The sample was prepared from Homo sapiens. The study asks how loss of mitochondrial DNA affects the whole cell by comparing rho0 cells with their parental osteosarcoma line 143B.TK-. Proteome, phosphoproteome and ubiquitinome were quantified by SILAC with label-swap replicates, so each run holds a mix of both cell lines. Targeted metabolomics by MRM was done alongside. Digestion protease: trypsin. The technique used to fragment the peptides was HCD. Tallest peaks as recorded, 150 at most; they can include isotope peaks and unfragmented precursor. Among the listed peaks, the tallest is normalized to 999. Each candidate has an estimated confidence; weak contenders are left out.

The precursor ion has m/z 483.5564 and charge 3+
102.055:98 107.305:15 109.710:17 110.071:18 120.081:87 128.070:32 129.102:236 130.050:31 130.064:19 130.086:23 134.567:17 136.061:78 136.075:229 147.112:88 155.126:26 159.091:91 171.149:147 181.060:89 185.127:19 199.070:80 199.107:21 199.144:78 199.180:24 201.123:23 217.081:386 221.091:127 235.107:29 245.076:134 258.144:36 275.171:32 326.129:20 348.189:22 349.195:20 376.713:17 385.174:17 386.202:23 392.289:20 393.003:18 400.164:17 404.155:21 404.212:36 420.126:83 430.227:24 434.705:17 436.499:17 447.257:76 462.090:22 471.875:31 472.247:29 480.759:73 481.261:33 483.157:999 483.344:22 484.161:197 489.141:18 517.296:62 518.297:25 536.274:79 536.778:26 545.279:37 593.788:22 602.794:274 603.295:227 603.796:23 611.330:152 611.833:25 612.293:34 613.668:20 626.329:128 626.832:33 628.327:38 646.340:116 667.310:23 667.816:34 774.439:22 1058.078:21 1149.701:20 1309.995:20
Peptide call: DEDEWKELEQK
Confidence: 0.99
Other contenders: none close
Chemical formula: C62H93N15O25; Matched intensity: 41%; Bond coverage: 10 of 10; Neutral mass: 1447.647 Da
Interpreted peaks: 217.08 a2, 602.79 y9 2+, 129.10 y1-H2O, 603.30 y9 2+ isotope, 245.08 b2, 646.34 y5, 102.06 imm E, 159.09 imm W, 147.11 y1, 536.27 y8-H2O 2+, 480.76 y7 2+, 517.30 y4, 628.33 y5-H2O, 545.28 y8 2+, 404.21 y3, 258.14 y2-NH3, 667.82 y10 2+ isotope, 481.26 y7 2+ isotope, 275.17 y2, 472.25 y7-NH3 2+, 536.78 y8-H2O 2+ isotope, 518.30 y4 isotope, 130.09 y1-NH3, 667.31 y10 2+, 603.80 y9 2+ 2nd isotope, 386.20 y3-H2O, 593.79 y9-H2O 2+, 774.44 y6, 489.14 b4